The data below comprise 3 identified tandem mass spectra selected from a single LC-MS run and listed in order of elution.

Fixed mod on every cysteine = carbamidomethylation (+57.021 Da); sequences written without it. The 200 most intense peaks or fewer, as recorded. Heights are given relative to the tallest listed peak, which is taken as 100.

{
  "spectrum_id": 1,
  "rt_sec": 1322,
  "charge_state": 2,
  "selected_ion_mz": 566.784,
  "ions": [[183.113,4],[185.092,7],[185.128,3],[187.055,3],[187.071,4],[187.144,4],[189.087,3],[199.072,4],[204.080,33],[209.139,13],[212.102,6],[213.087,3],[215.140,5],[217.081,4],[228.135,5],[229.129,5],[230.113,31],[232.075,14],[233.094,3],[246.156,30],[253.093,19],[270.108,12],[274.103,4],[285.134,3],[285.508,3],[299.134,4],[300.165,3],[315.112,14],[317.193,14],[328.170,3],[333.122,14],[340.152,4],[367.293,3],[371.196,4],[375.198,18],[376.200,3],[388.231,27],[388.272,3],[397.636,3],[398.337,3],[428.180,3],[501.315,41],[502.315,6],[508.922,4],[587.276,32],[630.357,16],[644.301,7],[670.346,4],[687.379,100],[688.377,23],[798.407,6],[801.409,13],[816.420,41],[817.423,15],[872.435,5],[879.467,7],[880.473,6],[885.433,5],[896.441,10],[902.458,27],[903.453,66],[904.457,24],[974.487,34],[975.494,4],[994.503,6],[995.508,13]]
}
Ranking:
#1 SAASEGELAAAR (prob. 99%)
Modifications: none
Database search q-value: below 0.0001
Taxon: Leishmania mexicana
Assigned peaks:
int(LA): 185.13
int(EG): 187.07
int(SE-CO): 189.09
int(SE-H2O): 199.07
b3-H2O: 212.10
int(SE): 217.08
y2-NH3: 229.13
b3: 230.11
y2: 246.16
int(SEG): 274.10
b4-H2O: 299.13
y3-NH3: 300.17
y3: 317.19
y4: 388.23
b5-H2O: 428.18
y5: 501.32
y5 isotope: 502.32
y6: 630.36
y7-NH3: 670.35
y7: 687.38
y7 isotope: 688.38
y8-H2O: 798.41
y8: 816.42
y8 isotope: 817.42
y9: 903.45
y9 isotope: 904.46
y10: 974.49
y10 isotope: 975.49

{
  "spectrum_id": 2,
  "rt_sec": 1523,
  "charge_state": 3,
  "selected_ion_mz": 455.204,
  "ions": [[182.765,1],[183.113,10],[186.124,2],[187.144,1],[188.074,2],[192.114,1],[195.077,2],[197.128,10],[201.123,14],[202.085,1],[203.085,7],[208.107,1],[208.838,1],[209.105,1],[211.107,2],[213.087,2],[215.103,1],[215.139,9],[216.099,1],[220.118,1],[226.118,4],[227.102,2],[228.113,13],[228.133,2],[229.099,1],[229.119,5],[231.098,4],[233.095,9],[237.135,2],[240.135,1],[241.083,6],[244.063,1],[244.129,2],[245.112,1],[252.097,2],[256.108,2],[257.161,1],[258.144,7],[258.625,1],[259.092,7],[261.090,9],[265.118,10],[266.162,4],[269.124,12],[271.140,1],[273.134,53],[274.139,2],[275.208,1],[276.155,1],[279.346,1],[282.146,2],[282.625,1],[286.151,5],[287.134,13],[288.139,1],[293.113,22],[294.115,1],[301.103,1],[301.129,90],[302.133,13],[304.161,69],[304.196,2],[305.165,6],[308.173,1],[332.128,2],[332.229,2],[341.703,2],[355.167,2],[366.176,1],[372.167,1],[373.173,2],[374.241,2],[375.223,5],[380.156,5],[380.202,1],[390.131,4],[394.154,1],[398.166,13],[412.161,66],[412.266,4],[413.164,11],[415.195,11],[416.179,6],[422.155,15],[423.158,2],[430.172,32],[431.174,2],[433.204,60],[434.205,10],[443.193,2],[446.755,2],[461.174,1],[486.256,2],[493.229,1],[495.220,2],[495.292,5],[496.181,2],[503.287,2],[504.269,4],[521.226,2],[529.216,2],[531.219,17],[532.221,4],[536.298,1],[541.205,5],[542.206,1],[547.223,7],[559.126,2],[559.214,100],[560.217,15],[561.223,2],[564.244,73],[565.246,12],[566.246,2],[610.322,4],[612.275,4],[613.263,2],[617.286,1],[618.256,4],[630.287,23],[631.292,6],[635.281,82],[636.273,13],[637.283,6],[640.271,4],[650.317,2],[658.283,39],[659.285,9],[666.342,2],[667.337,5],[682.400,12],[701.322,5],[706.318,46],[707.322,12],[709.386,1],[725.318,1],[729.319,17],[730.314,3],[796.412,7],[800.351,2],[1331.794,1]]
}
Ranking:
#1 HYEEVAAMEER (prob. 99%)
Modifications: none
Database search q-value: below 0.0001
Taxon: Leishmania mexicana
Assigned peaks:
int(EV-CO): 201.12
int(AM): 203.09
int(EV-H2O): 211.11
int(EV): 229.12
int(EE-CO): 231.10
int(ME-CO): 233.10
int(EE-H2O): 241.08
int(EE): 259.09
int(ME): 261.09
int(YE-CO): 265.12
a2: 273.13
a2 isotope: 274.14
y4++: 282.63
y2-H2O: 286.15
y2-NH3: 287.13
y2-NH3 isotope: 288.14
int(YE): 293.11
int(YE) isotope: 294.12
b2: 301.13
b2 isotope: 302.13
y2: 304.16
y2 isotope: 305.17
int(AME): 332.13
int(MEE): 390.13
b3-H2O: 412.16
b3-H2O isotope: 413.16
y3-H2O: 415.20
y3-NH3: 416.18
int(YEE): 422.16
int(YEE) isotope: 423.16
b3: 430.17
b3 isotope: 431.17
y3: 433.20
y3 isotope: 434.21
int(YEEV): 521.23
a4: 531.22
a4 isotope: 532.22
b4-H2O: 541.21
b4-H2O isotope: 542.21
y4-NH3: 547.22
b4: 559.21
b4 isotope: 560.22
b4 2nd isotope: 561.22
y4: 564.24
y4 isotope: 565.25
y4 2nd isotope: 566.25
y5-NH3: 618.26
a5: 630.29
a5 isotope: 631.29
y5: 635.28
b5-H2O: 640.27
b5: 658.28
b5 isotope: 659.29
a6: 701.32
y6: 706.32
y6 isotope: 707.32
b6: 729.32
b7: 800.35

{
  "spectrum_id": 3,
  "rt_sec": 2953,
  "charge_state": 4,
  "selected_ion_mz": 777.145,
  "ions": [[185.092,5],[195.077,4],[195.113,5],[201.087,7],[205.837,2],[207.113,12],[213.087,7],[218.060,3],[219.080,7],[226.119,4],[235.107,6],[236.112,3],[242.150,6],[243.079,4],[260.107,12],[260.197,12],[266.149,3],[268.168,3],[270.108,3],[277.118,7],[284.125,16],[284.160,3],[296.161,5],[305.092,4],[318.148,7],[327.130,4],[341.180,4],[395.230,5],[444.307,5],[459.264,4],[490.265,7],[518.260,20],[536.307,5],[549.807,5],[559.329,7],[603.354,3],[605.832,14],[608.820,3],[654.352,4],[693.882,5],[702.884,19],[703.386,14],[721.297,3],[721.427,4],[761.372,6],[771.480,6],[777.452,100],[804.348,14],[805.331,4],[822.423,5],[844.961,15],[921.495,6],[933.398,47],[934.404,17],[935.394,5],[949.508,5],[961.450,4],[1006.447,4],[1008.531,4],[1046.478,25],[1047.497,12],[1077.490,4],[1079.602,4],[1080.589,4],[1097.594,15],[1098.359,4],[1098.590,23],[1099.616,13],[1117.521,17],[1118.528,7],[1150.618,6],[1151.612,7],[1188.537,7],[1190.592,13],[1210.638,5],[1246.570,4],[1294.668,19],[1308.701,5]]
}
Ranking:
#1 RIM(+15.99)EEEELAETAPSVPPPPQTIDDLRR (prob. 90%)
Modifications: oxidation on M3
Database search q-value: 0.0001
Taxon: Leishmania mexicana
Assigned peaks:
int(PSV-H2O): 266.15
int(PSV): 284.16
y3: 444.31
y4: 559.33
y10++: 605.83
y11++: 654.35
y12-H2O++: 693.88
y12++: 702.88
y12++ isotope: 703.39
b6: 804.35
y17-H2O++: 921.50
b7: 933.40
b7 isotope: 934.40
b8: 1046.48
b9: 1117.52
b9 isotope: 1118.53
y21++: 1151.61
y10: 1210.64
b10: 1246.57

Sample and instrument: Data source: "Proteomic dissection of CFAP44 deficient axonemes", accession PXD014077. The sample was prepared from Leishmania mexicana MHOM/GT/2001/U1103. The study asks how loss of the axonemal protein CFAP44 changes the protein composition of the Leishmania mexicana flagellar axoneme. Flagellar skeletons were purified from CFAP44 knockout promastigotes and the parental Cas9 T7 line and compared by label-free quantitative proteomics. Experimental condition: strain: MHOM/GT/2001/U1103 Cas9 T7; material: flagellar skeletons (axonemes) of promastigotes; genotype: parental (Cas9 T7); extract: detergent- and salt-insoluble flagellar skeleton fraction. The proteins were cleaved with trypsin. Peptides were fragmented with HCD and the spectra were recorded on Q Exactive.